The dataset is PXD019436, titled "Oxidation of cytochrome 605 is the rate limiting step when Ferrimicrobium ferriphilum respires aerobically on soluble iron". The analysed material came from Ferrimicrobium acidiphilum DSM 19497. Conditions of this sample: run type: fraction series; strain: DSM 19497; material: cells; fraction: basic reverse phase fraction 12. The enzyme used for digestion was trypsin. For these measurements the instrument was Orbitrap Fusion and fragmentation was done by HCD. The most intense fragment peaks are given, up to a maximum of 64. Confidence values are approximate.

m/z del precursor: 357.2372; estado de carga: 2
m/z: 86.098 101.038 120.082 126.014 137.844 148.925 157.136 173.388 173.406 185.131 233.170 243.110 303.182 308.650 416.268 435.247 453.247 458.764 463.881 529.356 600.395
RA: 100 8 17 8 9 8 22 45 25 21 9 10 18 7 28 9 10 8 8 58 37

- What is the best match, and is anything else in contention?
  1. IALLGAR: high

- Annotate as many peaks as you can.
  y3 = 303.182 | y4 = 416.268 | y5 = 529.356 | y6 = 600.395 | b2 = 185.131 | a2 = 157.136 | immonium L/I = 86.098

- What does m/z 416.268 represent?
  That peak, m/z 416.268, is y4: the last 4 residues (LGAR), charge 1+.

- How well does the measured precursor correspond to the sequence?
  +0.4 ppm, based on a calculated m/z of 357.2371.

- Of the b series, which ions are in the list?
  b2.